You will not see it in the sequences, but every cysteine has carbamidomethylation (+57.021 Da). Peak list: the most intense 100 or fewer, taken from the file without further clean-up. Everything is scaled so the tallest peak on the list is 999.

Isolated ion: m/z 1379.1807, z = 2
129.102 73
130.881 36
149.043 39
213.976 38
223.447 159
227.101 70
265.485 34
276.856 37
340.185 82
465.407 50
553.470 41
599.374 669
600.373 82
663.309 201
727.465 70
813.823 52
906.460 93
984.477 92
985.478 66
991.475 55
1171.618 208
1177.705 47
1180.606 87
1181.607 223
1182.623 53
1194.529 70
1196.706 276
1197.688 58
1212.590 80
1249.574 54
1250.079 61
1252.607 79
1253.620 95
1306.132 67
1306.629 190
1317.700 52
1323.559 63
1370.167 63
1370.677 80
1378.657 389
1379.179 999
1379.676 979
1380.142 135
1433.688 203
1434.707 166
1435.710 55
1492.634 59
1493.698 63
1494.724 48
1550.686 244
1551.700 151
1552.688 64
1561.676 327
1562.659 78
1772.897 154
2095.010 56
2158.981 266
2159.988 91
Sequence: VYREDETATEETHPVSWKPEIIK
Conf.: 0.90
Other contenders: nothing close
Precursor error: -6.8 ppm
Backbone bonds with an ion: 8 of 22
Measured neutral mass: 2756.347 Da
Order taken from the database: V1-D5, E6-E10, T12-H13, P14-W17, P19-I21
Peak assignments: y(5) 599.374, y(6) 727.465, y(10) 1196.706, b(5) 663.309, b(10) 1194.529, b(11) 1323.559, b(13) 1561.676, b(18) 2158.981, b(21)++ 1249.574, b(22)++ 1306.132, y(1)-H2O 129.102, p-H2O++ 1370.167, p++ 1379.179, internal-PE 227.101, internal-PEI 340.185, y(5) isotope 600.373, b(21)++ isotope 1250.079, b(22)++ isotope 1306.629, p-H2O++ isotope 1370.677, p++ isotope 1379.676, b(18) isotope 2159.988

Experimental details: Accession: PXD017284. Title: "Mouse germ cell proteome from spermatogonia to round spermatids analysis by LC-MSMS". Origin (species): Mus musculus. Conditions of this sample: material: male germ cells; fraction: fraction 1. enzyme=trypsin. The instrument was Q Exactive HF, and the fragmentation method was HCD.